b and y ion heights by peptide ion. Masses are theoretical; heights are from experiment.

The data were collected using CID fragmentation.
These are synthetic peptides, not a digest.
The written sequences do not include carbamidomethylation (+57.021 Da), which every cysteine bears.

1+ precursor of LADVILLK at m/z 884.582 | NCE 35
260.197 Th / 2 [y2]
300.155 Th / 9 [b3]
373.281 Th / 23 [y3]
399.224 Th / 21 [b4]
486.365 Th / 15 [y4]
512.308 Th / 63 [b5]
585.433 Th / 37 [y5]
625.392 Th / 100 [b6]
700.460 Th / 9 [y6]
738.476 Th / 30 [b7]
771.497 Th / 1 [y7]

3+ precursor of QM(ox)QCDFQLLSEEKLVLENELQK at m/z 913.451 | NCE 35
259.153 Th / 1 [y4 2+]
275.171 Th / 2 [y2]
276.101 Th / 2 [b2]
388.255 Th / 9 [y3]
404.160 Th / 7 [b3]
437.237 Th / 2 [y7 2+]
486.772 Th / 5 [y8 2+]
517.298 Th / 6 [y4]
543.314 Th / 3 [y9 2+]
564.190 Th / 2 [b4]
607.361 Th / 12 [y10 2+]
631.341 Th / 30 [y5]
671.882 Th / 11 [y11 2+]
679.217 Th / 5 [b5]
736.404 Th / 15 [y12 2+]
760.384 Th / 39 [y6]
779.920 Th / 54 [y13 2+]
826.286 Th / 9 [b6]
827.366 Th / 13 [b13 2+]
836.462 Th / 51 [y14 2+]
873.468 Th / 100 [y7]
883.908 Th / 21 [b14 2+]
893.004 Th / 54 [y15 2+]
933.442 Th / 5 [b15 2+]
954.344 Th / 4 [b7]
957.033 Th / 48 [y16 2+]
972.536 Th / 47 [y8]
989.984 Th / 4 [b16 2+]
1030.567 Th / 72 [y17 2+]
1054.506 Th / 7 [b17 2+]
1067.428 Th / 7 [b8]
1085.620 Th / 31 [y9]
1088.081 Th / 65 [y18 2+]
1111.527 Th / 5 [b18 2+]
1168.096 Th / 82 [y19 2+]
1176.048 Th / 5 [b19 2+]
1180.513 Th / 7 [b9]
1213.715 Th / 7 [y10]
1232.125 Th / 52 [y20 2+]
1267.545 Th / 3 [b10]
1296.620 Th / 10 [b21 2+]
1305.643 Th / 3 [y21 2+]
1342.758 Th / 3 [y11]
1396.587 Th / 2 [b11]
1471.800 Th / 2 [y12]
1525.630 Th / 2 [b12]
1558.832 Th / 3 [y13]

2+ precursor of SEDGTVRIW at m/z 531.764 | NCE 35
205.097 Th / 37 [y1]
217.082 Th / 38 [b2]
318.181 Th / 24 [y2]
332.109 Th / 18 [b3]
373.177 Th / 3 [b7 2+]
389.130 Th / 5 [b4]
423.727 Th / 4 [y7 2+]
429.719 Th / 7 [b8 2+]
474.282 Th / 47 [y3]
488.248 Th / 4 [y8 2+]
490.178 Th / 13 [b5]
573.351 Th / 44 [y4]
589.246 Th / 8 [b6]
674.398 Th / 16 [y5]
731.420 Th / 30 [y6]
745.348 Th / 31 [b7]
846.447 Th / 100 [y7]
858.432 Th / 76 [b8]

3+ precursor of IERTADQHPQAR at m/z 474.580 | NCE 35
175.119 Th / 8 [y1]
236.137 Th / 12 [y4 2+]
246.156 Th / 5 [y2]
250.645 Th / 2 [b4 2+]
304.667 Th / 7 [y5 2+]
368.696 Th / 31 [y6 2+]
374.215 Th / 5 [y3]
399.235 Th / 2 [b3]
407.706 Th / 2 [b7 2+]
426.210 Th / 2 [y7 2+]
461.728 Th / 5 [y8 2+]
471.267 Th / 17 [y4]
524.762 Th / 2 [b9 2+]
571.320 Th / 2 [b5]
588.791 Th / 6 [b10 2+]
590.302 Th / 2 [y10 2+]
608.326 Th / 4 [y5]
624.310 Th / 2 [b11 2+]
654.824 Th / 2 [y11 2+]
686.347 Th / 100 [b6]
814.405 Th / 21 [b7]
951.464 Th / 5 [b8]

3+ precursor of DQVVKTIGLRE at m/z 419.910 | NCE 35
148.060 Th / 2 [y1]
209.126 Th / 3 [y3 2+]
237.637 Th / 3 [y4 2+]
244.093 Th / 29 [b2]
294.179 Th / 4 [y5 2+]
304.162 Th / 4 [y2]
336.190 Th / 4 [b6 2+]
343.161 Th / 10 [b3]
344.703 Th / 6 [y6 2+]
392.732 Th / 11 [b7 2+]
408.751 Th / 19 [y7 2+]
442.230 Th / 4 [b4]
458.285 Th / 36 [y8 2+]
474.267 Th / 47 [y4]
477.785 Th / 1 [b9 2+]
507.819 Th / 100 [y9 2+]
555.835 Th / 16 [b10 2+]
570.325 Th / 2 [b5]
571.848 Th / 2 [y10 2+]
587.351 Th / 4 [y5]
671.372 Th / 6 [b6]
688.399 Th / 3 [y6]

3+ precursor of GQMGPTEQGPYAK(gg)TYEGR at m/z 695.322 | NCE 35
232.140 Th / 2 [y2]
317.128 Th / 3 [b3]
361.183 Th / 1 [y3]
374.149 Th / 3 [b4]
434.220 Th / 3 [y6 2+]
469.738 Th / 3 [y7 2+]
524.246 Th / 4 [y4]
551.270 Th / 1 [y8 2+]
572.250 Th / 2 [b6]
599.796 Th / 7 [y9 2+]
625.294 Th / 9 [y5]
628.307 Th / 11 [y10 2+]
730.335 Th / 1 [b13 2+]
756.857 Th / 5 [y12 2+]
807.381 Th / 2 [y13 2+]
829.351 Th / 2 [b8]
855.908 Th / 36 [y14 2+]
867.432 Th / 3 [y6]
884.418 Th / 100 [y15 2+]
886.372 Th / 2 [b9]
938.469 Th / 2 [y7]
949.939 Th / 46 [y16 2+]
1255.607 Th / 1 [y10]

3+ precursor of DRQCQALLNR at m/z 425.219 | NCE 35
175.119 Th / 4 [y1]
201.627 Th / 13 [y3 2+]
258.169 Th / 14 [y4 2+]
272.135 Th / 7 [b2]
280.616 Th / 4 [b4 2+]
289.162 Th / 27 [y2]
293.687 Th / 3 [y5 2+]
344.645 Th / 38 [b5 2+]
357.716 Th / 12 [y6 2+]
380.164 Th / 85 [b6 2+]
400.194 Th / 7 [b3]
402.246 Th / 100 [y3]
436.706 Th / 76 [b7 2+]
437.732 Th / 11 [y7 2+]
493.248 Th / 26 [b8 2+]
501.761 Th / 4 [y8 2+]
515.330 Th / 66 [y4]
550.269 Th / 3 [b9 2+]
560.225 Th / 7 [b4]
579.812 Th / 2 [y9 2+]
586.367 Th / 51 [y5]
688.283 Th / 5 [b5]
714.426 Th / 3 [y6]
759.320 Th / 16 [b6]
872.404 Th / 2 [b7]

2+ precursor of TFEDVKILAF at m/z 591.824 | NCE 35
166.086 Th / 1 [y1]
237.123 Th / 31 [y2]
249.123 Th / 35 [b2]
350.207 Th / 6 [y3]
378.166 Th / 12 [b3]
463.292 Th / 9 [y4]
467.766 Th / 3 [y8 2+]
493.193 Th / 12 [b4]
509.284 Th / 24 [b9 2+]
541.300 Th / 6 [y9 2+]
690.455 Th / 15 [y6]
720.356 Th / 6 [b6]
805.482 Th / 33 [y7]
833.440 Th / 13 [b7]
934.524 Th / 100 [y8]
946.524 Th / 61 [b8]
1017.562 Th / 65 [b9]

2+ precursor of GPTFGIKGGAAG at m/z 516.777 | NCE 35
155.081 Th / 1 [b2]
256.129 Th / 13 [b3]
332.156 Th / 4 [y5]
389.216 Th / 6 [y9 2+]
403.198 Th / 16 [b4]
408.224 Th / 1 [b9 2+]
439.740 Th / 6 [y10 2+]
443.743 Th / 9 [b10 2+]
460.219 Th / 54 [b5]
479.261 Th / 31 [b11 2+]
488.267 Th / 40 [y11 2+]
573.303 Th / 52 [b6]
630.357 Th / 100 [y8]
701.398 Th / 10 [b7]
758.420 Th / 3 [b8]
777.425 Th / 45 [y9]
815.441 Th / 4 [b9]
878.473 Th / 15 [y10]
886.478 Th / 24 [b10]

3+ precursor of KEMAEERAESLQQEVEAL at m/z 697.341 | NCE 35
203.139 Th / 2 [y2]
332.182 Th / 4 [y3]
431.250 Th / 2 [y4]
537.748 Th / 7 [b9 2+]
560.293 Th / 2 [y5]
581.264 Th / 4 [b10 2+]
589.265 Th / 1 [b5]
637.806 Th / 9 [b11 2+]
686.857 Th / 3 [y12 2+]
688.351 Th / 19 [y6]
701.835 Th / 3 [b12 2+]
765.865 Th / 11 [b13 2+]
816.410 Th / 3 [y7]
830.386 Th / 29 [b14 2+]
851.418 Th / 2 [y15 2+]
874.409 Th / 2 [b7]
879.920 Th / 55 [b15 2+]
916.938 Th / 5 [y16 2+]
944.441 Th / 100 [b16 2+]
945.446 Th / 32 [b8]
979.960 Th / 88 [b17 2+]
981.460 Th / 38 [y17 2+]